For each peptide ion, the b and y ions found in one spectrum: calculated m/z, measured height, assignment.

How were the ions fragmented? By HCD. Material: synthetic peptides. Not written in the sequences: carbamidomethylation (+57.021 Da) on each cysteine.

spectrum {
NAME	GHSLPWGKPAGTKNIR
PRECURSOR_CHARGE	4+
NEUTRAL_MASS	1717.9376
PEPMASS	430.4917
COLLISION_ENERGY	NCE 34
mass rel_int Annotation
175.119 310 y1
195.088 430 b2
282.120 280 b3
288.203 120 y2
344.709 80 y6^2+
380.227 160 y7^2+
395.204 180 b4
402.246 380 y3
428.754 999 y8^2+
442.254 280 y12^3+
492.257 80 b5
492.801 100 y9^2+
521.312 190 y10^2+
530.341 170 y4
595.309 40 b12^2+
614.352 200 y11^2+
631.389 50 y5
662.878 90 y12^2+
688.410 280 y6
759.447 280 y7
856.500 609 y8
}

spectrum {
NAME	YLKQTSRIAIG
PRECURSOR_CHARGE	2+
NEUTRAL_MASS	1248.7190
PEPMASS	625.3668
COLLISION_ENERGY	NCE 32
mass rel_int Annotation
189.123 50 y2
277.155 120 b2
405.250 30 b3
439.248 70 b7^2+
487.293 589 y9^2+
495.790 60 b8^2+
529.346 30 y5
531.309 230 b9^2+
533.308 110 b4
543.835 130 y10^2+
587.851 130 b10^2+
616.378 160 y6
634.356 10 b5
717.425 559 y7
845.484 999 y8
877.489 40 b7
973.579 589 y9
990.573 20 b8
1061.610 110 b9
1086.663 40 y10
}

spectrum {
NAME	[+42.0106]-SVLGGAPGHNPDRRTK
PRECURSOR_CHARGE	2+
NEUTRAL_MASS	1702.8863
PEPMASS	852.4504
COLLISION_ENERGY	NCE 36
mass rel_int Annotation
147.113 50 y1
229.118 350 b2
342.202 549 b3
399.224 480 b4
404.262 220 y3
456.245 619 b5
512.276 70 y8^2+
527.282 110 b6
560.363 999 y4
589.313 420 y10^2+
624.335 40 b7
624.831 60 y11^2+
653.342 90 y12^2+
681.853 70 y13^2+
728.874 180 b14^2+
738.395 380 y14^2+
772.442 80 y6
779.398 260 b15^2+
818.416 200 b9
932.458 210 b10
1144.538 380 b12
1177.619 70 y10
1362.698 50 y13
}

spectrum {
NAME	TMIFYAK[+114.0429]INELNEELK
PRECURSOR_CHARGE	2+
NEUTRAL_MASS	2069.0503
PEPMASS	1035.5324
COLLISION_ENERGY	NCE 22
mass rel_int Annotation
147.113 160 y1
233.095 190 b2
346.180 380 b3
389.239 140 y3
493.248 340 b4
632.325 160 y5
656.311 260 b5
727.348 200 b6
745.409 260 y6
789.412 280 y12^2+
862.946 480 y13^2+
874.452 320 y7
919.488 390 y14^2+
969.486 400 b7
988.495 999 y8
1082.570 490 b8
1101.579 709 y9
1325.656 190 b10
1343.717 559 y10
1414.754 549 y11
1577.817 270 y12
}

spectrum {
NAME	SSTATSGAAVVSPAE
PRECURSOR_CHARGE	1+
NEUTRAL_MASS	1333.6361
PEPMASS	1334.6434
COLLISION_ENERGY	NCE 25
mass rel_int Annotation
316.150 240 y3
403.182 200 y4
448.204 40 b5
502.251 50 y5
535.236 30 b6
592.257 40 b7
601.319 90 y6
663.294 210 b8
672.356 120 y7
734.332 589 b9
743.393 30 y8
800.415 60 y9
833.400 999 b10
887.447 80 y10
932.468 729 b11
988.495 30 y11
1019.500 569 b12
1059.532 20 y12
1116.553 30 b13
1160.579 10 y13
1187.590 50 b14
}

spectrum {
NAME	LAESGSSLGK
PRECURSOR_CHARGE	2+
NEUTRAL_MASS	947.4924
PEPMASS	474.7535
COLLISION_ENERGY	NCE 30
mass rel_int Annotation
147.113 30 y1
185.128 779 b2
204.134 150 y2
314.171 90 b3
317.218 80 y3
382.693 10 y8^2+
401.203 30 b4
404.250 70 y4
418.211 10 y9^2+
491.282 60 y5
548.304 300 y6
632.289 10 b7
635.336 579 y7
764.378 999 y8
835.416 579 y9
}

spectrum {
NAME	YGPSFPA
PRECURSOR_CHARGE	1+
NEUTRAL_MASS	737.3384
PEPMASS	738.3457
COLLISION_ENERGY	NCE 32
mass rel_int Annotation
187.108 50 y2
221.092 50 b2
318.145 60 b3
334.176 999 y3
405.177 80 b4
421.208 50 y4
518.261 120 y5
575.282 70 y6
}

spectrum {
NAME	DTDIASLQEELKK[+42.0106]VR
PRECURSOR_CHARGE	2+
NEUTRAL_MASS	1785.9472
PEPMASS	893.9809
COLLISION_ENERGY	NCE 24
mass rel_int Annotation
175.119 240 y1
274.187 250 y2
332.109 579 b3
444.293 500 y3
445.193 290 b4
516.230 350 b5
572.388 250 y4
592.854 70 y9^2+
603.262 240 b6
636.370 430 y10^2+
671.888 649 y11^2+
685.472 190 y5
716.346 140 b7
728.430 899 y12^2+
785.944 440 y13^2+
814.515 330 y6
836.467 769 y14^2+
844.405 70 b8
943.557 490 y7
973.447 80 b9
1071.616 999 y8
1102.490 70 b10
1184.700 390 y9
1271.732 829 y10
1342.769 669 y11
1612.843 60 b14
}

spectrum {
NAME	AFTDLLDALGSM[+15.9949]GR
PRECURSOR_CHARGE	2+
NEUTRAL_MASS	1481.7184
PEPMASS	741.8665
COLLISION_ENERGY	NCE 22
mass rel_int Annotation
219.113 130 b2
232.140 80 y2
320.160 70 b3
379.176 70 y3
435.187 120 b4
466.208 220 y4
523.229 999 y5
524.776 20 y10^2+
548.271 310 b5
632.814 170 y12^2+
636.313 380 y6
661.356 320 b6
706.348 30 y13^2+
707.350 290 y7
776.383 150 b7
822.377 819 y8
847.420 280 b8
935.461 579 y9
960.504 330 b9
1017.525 100 b10
1048.546 110 y10
1104.557 30 b11
1163.573 130 y11
1251.593 20 b12
1264.620 140 y12
}

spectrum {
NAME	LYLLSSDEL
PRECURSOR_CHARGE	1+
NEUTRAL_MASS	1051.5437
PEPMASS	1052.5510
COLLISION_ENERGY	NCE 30
mass rel_int Annotation
261.145 20 y2
277.155 999 b2
376.171 30 y3
390.239 649 b3
463.203 20 y4
503.323 50 b4
550.235 30 y5
590.355 20 b5
663.320 40 y6
776.404 20 y7
792.414 20 b7
}

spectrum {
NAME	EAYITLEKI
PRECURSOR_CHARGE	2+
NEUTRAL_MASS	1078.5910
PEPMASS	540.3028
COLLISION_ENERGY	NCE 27
mass rel_int Annotation
132.102 130 y1
201.087 210 b2
260.197 280 y2
364.150 120 b3
389.239 130 y3
502.324 150 y4
603.371 999 y5
716.455 330 y6
879.519 270 y7
948.504 40 b8
950.556 50 y8
}